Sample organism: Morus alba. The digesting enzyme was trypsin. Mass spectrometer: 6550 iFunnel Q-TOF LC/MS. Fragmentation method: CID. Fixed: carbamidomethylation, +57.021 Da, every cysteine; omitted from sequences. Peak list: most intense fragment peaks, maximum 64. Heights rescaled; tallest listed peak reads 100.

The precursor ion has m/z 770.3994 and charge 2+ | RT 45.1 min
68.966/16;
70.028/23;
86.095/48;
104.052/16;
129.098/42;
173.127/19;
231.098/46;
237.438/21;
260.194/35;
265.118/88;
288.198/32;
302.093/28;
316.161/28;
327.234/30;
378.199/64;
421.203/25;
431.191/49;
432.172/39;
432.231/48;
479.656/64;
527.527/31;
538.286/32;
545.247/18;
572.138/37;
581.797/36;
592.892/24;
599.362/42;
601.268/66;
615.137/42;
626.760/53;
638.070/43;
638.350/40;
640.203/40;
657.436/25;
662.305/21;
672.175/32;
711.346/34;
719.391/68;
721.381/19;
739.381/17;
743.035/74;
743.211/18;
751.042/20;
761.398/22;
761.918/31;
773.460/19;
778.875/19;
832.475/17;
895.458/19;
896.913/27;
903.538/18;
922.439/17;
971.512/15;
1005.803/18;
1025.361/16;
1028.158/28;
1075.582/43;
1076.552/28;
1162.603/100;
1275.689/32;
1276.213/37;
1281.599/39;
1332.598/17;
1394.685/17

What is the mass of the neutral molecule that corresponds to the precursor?
1538.784 Da, i.e. (m/z − 1.00728) × 2.

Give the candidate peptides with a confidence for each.
TYISGDALTKDDIK, 0.99

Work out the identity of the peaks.
Imm-L/I 86.095 | y(2) 260.194 | b(2) 265.118 | b(3) 378.199 | y(10)^2+ 538.286 | y(11)^2+ 581.797 | y(12)^2+ 638.350 | y(6) 719.391 | parent-18^2+ 761.398 | y(7) 832.475 | b(9) 922.439 | y(10) 1075.582 | y(11) 1162.603 | y(12) 1275.689

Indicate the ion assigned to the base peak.
m/z 1162.603 is y(11): the last 11 residues (SGDALTKDDIK), charge 1+.

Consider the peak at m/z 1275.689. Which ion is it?
At m/z 1275.689 the ion is y(12), which denotes the last 12 residues (ISGDALTKDDIK), charge 1+.

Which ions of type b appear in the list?
b2, b3 and b9.